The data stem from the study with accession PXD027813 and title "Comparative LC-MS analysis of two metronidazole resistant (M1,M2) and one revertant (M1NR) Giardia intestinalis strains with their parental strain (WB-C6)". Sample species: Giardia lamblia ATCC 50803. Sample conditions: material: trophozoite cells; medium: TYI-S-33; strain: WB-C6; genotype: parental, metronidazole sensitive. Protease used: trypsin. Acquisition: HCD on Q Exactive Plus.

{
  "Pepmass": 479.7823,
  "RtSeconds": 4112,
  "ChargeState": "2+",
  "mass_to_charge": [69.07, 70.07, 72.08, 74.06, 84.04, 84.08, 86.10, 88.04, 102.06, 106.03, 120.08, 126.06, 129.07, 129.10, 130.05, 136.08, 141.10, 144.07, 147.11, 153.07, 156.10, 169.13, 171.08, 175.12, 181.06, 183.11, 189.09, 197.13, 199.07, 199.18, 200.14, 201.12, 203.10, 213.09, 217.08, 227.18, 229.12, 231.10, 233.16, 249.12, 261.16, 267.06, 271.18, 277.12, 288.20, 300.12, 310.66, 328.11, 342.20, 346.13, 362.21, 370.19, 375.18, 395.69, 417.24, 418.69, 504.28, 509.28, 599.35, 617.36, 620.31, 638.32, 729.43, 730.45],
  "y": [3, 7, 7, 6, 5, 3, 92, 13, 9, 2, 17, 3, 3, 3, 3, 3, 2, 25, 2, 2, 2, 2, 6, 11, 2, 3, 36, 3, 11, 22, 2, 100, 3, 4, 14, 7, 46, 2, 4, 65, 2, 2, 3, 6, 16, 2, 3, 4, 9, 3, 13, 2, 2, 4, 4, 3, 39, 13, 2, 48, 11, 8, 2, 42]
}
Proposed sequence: DIIISELR 0.98
Precursor mass error: +0.6 ppm
Explained intensity: 67%
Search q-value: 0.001
Neutral mass: 957.550 Da
Order taken from the database: D1-I2
Interpreted peaks: 84.04 (imm. E-H2O), 86.10 (imm. L/I), 88.04 (a1), 102.06 (imm. E), 175.12 (y1), 189.09 (SE-CO internal), 199.07 (SE-H2O internal), 199.18 (II-CO internal), 201.12 (a2), 217.08 (SE internal), 227.18 (II internal), 229.12 (b2), 271.18 (y2-NH3), 288.20 (y2), 342.20 (b3), 417.24 (y3), 504.28 (y4), 599.35 (y5-H2O), 617.36 (y5), 730.45 (y6)